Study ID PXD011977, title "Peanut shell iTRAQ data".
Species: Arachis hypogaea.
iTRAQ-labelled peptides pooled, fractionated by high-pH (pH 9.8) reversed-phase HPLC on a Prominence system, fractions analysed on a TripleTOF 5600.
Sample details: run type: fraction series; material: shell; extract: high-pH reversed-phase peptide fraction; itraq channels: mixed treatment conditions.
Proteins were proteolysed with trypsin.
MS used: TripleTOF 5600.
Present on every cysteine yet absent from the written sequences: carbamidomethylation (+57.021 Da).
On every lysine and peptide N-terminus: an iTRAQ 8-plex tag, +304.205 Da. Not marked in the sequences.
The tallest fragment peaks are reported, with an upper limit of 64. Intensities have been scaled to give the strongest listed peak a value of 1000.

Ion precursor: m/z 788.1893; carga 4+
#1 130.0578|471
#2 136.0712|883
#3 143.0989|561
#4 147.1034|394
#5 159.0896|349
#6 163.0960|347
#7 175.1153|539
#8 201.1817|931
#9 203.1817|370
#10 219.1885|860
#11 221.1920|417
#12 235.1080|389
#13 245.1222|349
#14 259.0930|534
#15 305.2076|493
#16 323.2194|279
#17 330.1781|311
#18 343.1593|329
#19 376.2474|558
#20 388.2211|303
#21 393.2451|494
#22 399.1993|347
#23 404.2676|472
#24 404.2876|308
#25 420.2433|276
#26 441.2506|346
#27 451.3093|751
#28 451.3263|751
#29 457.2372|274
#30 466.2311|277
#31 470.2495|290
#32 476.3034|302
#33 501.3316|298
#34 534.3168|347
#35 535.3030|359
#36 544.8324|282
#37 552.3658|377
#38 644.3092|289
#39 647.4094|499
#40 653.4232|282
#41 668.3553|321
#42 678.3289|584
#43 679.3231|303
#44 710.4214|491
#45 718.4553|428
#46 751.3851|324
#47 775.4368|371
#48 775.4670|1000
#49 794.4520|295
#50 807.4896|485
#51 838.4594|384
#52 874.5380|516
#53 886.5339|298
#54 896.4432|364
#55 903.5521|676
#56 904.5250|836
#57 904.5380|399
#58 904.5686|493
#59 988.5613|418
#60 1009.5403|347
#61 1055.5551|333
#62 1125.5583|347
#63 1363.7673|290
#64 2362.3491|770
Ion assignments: b6 = 775.4670 | y1 = 451.3263 | b1 = 376.2474 | b7 = 874.5380 | b4 = 647.4094 | y4 = 710.4214 | y5 = 807.4896 | b8 = 988.5613 | y6 = 904.5380 | y2 = 552.3658 | b3 = 534.3168 | int. FPPV = 441.2506 | int. NVE = 343.1593 | y6-H2O = 886.5339 | b11 = 1363.7673 | y3 = 653.4232
Peptide call: AASLAGVNVEFLEFPPVVTPPGTTK, high, 99%
Mods: only the fixed ones
Chemical formula: C132[13C]14H233N33[15N]2O41
Calculated monoisotopic mass: 3148.7634 Da
Precursor mass error: -11.2 ppm
Explained intensity: 26%
Backbone bonds with an ion: 13 of 24
Neutral mass: 3148.728 Da